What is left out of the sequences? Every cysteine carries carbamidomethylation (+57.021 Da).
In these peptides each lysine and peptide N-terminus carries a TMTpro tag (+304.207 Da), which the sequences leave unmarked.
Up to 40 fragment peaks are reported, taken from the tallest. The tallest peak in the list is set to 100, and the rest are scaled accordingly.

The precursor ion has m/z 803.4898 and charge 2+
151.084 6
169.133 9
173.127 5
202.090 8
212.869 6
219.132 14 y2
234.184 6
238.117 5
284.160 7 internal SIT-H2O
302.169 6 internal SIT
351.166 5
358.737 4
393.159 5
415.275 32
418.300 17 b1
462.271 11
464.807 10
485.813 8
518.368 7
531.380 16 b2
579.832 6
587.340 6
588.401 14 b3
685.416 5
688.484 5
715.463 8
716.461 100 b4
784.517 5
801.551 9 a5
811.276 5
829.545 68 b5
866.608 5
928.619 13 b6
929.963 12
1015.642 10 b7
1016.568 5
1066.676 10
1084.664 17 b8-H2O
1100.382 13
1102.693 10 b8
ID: LIGQIVSSITASL
Conf.: confident, 99%
Mods: only the fixed ones
Molecular formula: C66[13C]7H129N15[15N]2O22
Error: -1.4 ppm
Share of listed intensity explained: 59%
Backbone bonds with an ion: 9 of 12
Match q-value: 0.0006
Neutral mass: 1604.965 Da
Order not shown by the fragments: I9-A11, S12-L13

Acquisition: Sample source (organism): Homo sapiens. The digest was prepared with trypsin. Spectra were acquired by HCD fragmentation; the instrument was Orbitrap Astral.